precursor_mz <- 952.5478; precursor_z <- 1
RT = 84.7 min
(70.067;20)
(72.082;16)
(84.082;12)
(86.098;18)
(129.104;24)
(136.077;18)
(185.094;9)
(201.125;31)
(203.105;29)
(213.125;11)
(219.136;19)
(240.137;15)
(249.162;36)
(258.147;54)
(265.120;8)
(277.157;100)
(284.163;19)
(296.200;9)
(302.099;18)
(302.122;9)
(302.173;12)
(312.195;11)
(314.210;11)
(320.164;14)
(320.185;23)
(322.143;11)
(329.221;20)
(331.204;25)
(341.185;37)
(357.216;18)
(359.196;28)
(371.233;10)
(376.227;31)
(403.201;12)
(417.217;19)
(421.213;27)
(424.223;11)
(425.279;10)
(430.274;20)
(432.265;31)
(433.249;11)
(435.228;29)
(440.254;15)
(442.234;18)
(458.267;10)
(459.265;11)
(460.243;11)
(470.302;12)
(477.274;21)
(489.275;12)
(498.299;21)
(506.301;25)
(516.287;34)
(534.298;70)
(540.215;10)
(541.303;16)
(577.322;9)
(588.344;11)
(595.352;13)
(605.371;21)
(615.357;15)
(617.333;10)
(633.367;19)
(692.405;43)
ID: YLVTGVTTV, 99%
Modified residues: none; Calculated monoisotopic mass: 951.5277 Da; Backbone bonds with an ion: 6 of 8; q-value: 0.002; Observed mass: 951.541 Da; Residues the ladder does not order: Y1-L2, T8-V9
Fragment ions:
- 219.136: y2+
- 320.185: y3+
- 577.322: y6+
- 277.157: b2+
- 376.227: b3+
- 477.274: b4+
- 534.298: b5+
- 633.367: b6+
- 201.125: y2-H2O+
- 302.173: y3-H2O+
- 458.267: y5-H2O+
- 459.265: b4-H2O+
- 516.287: b5-H2O+
- 615.357: b6-H2O+
- 249.162: a2+
- 506.301: a5+
- 605.371: a6+
- 240.137: internal VTG-H2O
- 258.147: internal VTG
- 296.200: internal LVT-H2O
- 314.210: internal LVT
- 357.216: internal VTGV
- 359.196: internal TGVT
- 371.233: internal LVTG
- 72.082: immonium V
- 86.098: immonium L/I
- 136.077: immonium Y

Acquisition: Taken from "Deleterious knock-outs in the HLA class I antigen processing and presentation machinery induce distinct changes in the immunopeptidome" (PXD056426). The analysed material came from Homo sapiens. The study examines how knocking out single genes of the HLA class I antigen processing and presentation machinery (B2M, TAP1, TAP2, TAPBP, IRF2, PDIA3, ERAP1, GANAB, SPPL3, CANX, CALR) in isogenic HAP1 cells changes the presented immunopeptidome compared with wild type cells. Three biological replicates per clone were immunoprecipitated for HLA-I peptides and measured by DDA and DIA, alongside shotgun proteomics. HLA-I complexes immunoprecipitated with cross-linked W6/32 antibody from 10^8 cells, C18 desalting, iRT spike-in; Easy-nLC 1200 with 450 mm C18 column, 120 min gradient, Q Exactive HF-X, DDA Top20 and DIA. Recorded for this sample: strain: HAP1; material: cultured cells; extract: HLA class I immunopeptides (W6/32 immunoprecipitation). The peptides were measured without protease digestion. The data were collected using HCD fragmentation.